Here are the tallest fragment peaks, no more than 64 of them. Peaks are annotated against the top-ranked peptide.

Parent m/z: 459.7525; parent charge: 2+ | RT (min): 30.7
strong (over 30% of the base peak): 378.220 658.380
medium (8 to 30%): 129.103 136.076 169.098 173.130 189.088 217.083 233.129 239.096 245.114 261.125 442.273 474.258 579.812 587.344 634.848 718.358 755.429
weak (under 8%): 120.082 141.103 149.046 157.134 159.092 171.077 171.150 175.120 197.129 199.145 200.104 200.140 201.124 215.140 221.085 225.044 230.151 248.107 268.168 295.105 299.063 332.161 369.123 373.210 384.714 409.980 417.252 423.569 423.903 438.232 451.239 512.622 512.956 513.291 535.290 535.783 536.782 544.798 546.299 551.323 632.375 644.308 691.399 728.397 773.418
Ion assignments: 245.114 y2 | 373.210 y3 | 474.258 y4 | 587.344 y5 | 658.380 y6 | 755.429 y7 | 378.220 y7^2+ | 261.125 b2 | 332.161 b3 | 546.299 b5 | 233.129 a2 | 451.239 parent-17^2+ | 141.103 internal PA-28 | 169.098 internal PA | 197.129 internal LT-18 | 215.140 internal LT | 230.151 internal TK | 136.076 Imm-Y
Candidates: {"YPALTKPE": 0.99}
Mods: none; Elemental formula: C43H67N9O13; Explained intensity: 48%; Protein: Plastin-3 (PLS3, P13797); Position in protein: 377-384; Species: Homo sapiens; Neutral mass: 917.490 Da

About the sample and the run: The sample under study is from Homo sapiens. Ions fragmented via HCD.